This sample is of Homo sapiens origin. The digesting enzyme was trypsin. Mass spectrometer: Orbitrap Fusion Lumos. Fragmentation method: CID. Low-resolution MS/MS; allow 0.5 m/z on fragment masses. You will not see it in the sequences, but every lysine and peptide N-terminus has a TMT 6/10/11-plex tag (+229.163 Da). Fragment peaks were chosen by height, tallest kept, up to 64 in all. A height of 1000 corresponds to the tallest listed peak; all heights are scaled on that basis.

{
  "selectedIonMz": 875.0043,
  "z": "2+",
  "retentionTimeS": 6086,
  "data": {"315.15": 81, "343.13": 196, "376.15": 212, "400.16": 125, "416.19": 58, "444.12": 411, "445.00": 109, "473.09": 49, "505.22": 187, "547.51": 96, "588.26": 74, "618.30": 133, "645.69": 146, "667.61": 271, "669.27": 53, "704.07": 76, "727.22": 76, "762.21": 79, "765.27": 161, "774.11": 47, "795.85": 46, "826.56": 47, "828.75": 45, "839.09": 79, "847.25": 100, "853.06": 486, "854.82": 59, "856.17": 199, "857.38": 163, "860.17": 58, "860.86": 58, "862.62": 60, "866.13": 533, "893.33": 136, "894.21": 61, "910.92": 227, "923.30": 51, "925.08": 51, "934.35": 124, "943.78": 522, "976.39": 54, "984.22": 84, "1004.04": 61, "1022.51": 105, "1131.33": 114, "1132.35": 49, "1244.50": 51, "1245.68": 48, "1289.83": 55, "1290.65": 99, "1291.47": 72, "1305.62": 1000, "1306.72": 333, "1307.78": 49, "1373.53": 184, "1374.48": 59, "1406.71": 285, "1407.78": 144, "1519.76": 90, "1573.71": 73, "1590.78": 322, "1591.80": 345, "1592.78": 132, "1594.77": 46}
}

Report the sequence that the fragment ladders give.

At charge 2+, a precursor m/z of 875.0043 gives a neutral mass of 1747.994 Da.

Series: y; read from: C-terminus; start: water plus a proton (19.018):
y1 376.15: +357.13 = K(+229.16)
y2 505.22: +129.07 = E
y3 618.30: +113.08 = L/I
y4 765.27: +146.97 = F
y5 893.33: +128.06 = Q
y6 1022.51: +129.18 = E
y8 1305.62: +283.11 = a gap that may be P + W (this step gives no order)
y9 1406.71: +101.09 = T
Gap from the last y ion to MH+: 342.29 = L/I with the terminal +229.16

Take a proton (1.007) as the start and read the b series from the N-terminus:
b1 343.13: +342.12 = L/I with the terminal +229.16
b2 444.12: +100.99 = T
b4 727.22: +283.10 = a gap that may be P + W (this step gives no order)
b5 856.17: +128.95 = E
b6 984.22: +128.05 = Q
b7 1131.33: +147.11 = F
b8 1244.50: +113.17 = L/I
b9 1373.53: +129.03 = E
Remainder from the last b ion to MH+ minus water: 357.46 = K(+229.16)

Putting the steps together: LT{283.10}EQFLEK. This is not a full sequence. L is written for L/I.

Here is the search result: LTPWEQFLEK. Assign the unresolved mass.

PW accounts for the 283.10 gap (calc. 283.132).
Its calculated mass is 1747.991 Da, and the precursor gives 1747.994.

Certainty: 99%
Ions assigned:
315.15 a1
343.13 b1
376.15 y1
416.19 a2
444.12 b2
445.00 b2 isotope
505.22 y2
618.30 y3
704.07 y9++
727.22 b4
765.27 y4
856.17 b5
866.13 precursor-H2O++
893.33 y5
894.21 y5 isotope
984.22 b6
1022.51 y6
1131.33 b7
1132.35 b7 isotope
1244.50 b8
1245.68 b8 isotope
1305.62 y8
1306.72 y8 isotope
1373.53 b9
1374.48 b9 isotope
1406.71 y9
1407.78 y9 isotope